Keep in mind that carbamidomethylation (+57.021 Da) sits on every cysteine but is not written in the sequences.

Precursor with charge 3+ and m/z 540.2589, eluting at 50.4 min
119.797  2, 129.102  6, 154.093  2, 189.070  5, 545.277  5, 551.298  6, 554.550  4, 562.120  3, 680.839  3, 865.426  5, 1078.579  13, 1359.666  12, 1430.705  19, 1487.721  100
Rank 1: MGAEETRDAINAANR, 0.90
PTMs: none
Calculated mass: 1617.7529 Da
Intensity explained: 79%
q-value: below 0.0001
Measured neutral mass: 1617.755 Da
Order not fixed by the main ion series: T6-I10, N11-R15
Ions assigned:
ion	m/z
y5	545.277
y10 2+	551.298
y12	1359.666
y13	1430.705
y14	1487.721
b2	189.070

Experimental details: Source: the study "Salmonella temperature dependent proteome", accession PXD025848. Sample organism: Salmonella enterica subsp. enterica serovar Typhimurium str. 14028S. Sample conditions: strain: 14028s (NCTC 12023); genotype: wild type; material: whole cell lysate; treatment: growth temperature 20 °C; medium: LB medium. Protein digestion was performed with trypsin. Source instrument: Q Exactive.